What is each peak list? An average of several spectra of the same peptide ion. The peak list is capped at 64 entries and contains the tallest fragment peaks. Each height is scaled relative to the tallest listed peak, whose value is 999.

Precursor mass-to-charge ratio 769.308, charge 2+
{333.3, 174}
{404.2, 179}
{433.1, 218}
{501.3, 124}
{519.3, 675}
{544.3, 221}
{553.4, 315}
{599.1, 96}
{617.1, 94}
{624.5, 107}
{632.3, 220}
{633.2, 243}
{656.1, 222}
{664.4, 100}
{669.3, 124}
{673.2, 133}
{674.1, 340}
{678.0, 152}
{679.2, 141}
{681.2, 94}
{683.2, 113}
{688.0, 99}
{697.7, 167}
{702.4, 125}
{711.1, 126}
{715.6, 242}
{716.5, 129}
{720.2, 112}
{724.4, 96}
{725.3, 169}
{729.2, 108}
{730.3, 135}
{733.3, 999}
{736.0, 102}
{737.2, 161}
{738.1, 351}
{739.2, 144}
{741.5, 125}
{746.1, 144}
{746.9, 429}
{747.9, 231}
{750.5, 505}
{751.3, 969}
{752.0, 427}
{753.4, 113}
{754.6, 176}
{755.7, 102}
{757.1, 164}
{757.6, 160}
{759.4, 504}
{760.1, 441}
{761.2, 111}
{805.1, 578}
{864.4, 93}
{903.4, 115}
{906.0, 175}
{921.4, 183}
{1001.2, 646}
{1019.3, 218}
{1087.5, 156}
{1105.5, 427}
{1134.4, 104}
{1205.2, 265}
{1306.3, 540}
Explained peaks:
- y(7)+, 733.3
- y(5)+, 519.3
- b(9)-H2O+, 1001.2
- b(7)+, 805.1
- b(12)+, 1306.3
- precursor-H2O++, 760.1
- y(11)+, 1105.5
- b(6)+, 674.1
- y(11)++, 553.4
- y(12)++, 633.2
- b(6)-H2O+, 656.1
- y(6)+, 632.3
- b(9)+, 1019.3
- b(3)+, 433.1
- y(9)+, 921.4
- y(4)+, 404.2
- y(13)++, 697.7
- y(11)-H2O+, 1087.5
- y(9)-H2O+, 903.4
- b(10)+, 1134.4
- b(5)-H2O+, 599.1
- b(5)+, 617.1
- y(8)+, 864.4
ID: C(pyrocam)EC(cam)PSGMTLDATGR
Probability correct: 0.99
Runners-up: -
Theoretical neutral mass: 1536.6007 Da
Share of listed intensity explained: 47%
Bond coverage: 10 of 13

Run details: The sample under study is from Rattus norvegicus. The experiment used CID for fragmentation. Fragment tolerance: 0.5 m/z.